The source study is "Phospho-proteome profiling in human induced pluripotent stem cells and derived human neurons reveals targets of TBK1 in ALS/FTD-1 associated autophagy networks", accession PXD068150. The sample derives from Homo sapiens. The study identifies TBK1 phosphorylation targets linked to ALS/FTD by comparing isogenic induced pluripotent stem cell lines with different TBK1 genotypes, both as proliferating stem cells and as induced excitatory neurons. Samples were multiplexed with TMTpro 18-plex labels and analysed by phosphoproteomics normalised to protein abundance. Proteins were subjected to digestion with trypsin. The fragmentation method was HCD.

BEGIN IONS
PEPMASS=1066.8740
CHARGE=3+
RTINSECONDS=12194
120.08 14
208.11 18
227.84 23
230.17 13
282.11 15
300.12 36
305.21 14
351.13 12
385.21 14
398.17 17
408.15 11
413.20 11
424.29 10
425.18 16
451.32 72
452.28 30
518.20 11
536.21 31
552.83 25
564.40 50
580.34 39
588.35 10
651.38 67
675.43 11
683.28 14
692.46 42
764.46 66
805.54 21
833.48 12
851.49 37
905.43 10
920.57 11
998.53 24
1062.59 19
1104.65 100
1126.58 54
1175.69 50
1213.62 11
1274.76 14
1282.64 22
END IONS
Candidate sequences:
#1 (tmtpro)-FQALSM(ox)QSS(ph)PN(deam)GQFVAPSDIQLK(tmtpro)	highly likely
Elemental formula: C126[13C]14H223N30[15N]4O46PS
Protein match: Zinc finger MYM-type protein 2 (ZMYM2, Q9UBW7)
Residues: 616-638
Species: Homo sapiens
Peaks accounted for: [(120.08, "immonium F"), (282.11, "int. PSD-H2O"), (300.12, "int. PSD"), (305.21, "tag ion"), (398.17, "int. PN(deam)GQ"), (413.20, "int. PSDI"), (424.29, "a1"), (451.32, "y1"), (452.28, "b1"), (552.83, "y7^2"), (564.40, "y2"), (580.34, "b2"), (588.35, "y8^2"), (651.38, "b3"), (675.43, "y3-NH3"), (692.46, "y3"), (764.46, "b4"), (805.54, "y4"), (833.48, "b5-H2O"), (851.49, "b5"), (920.57, "y5"), (998.53, "b6"), (1062.59, "b7-CH4SO"), (1104.65, "y7"), (1126.58, "b7"), (1175.69, "y8"), (1213.62, "b8"), (1274.76, "y9"), (1282.64, "b9-H3PO4")]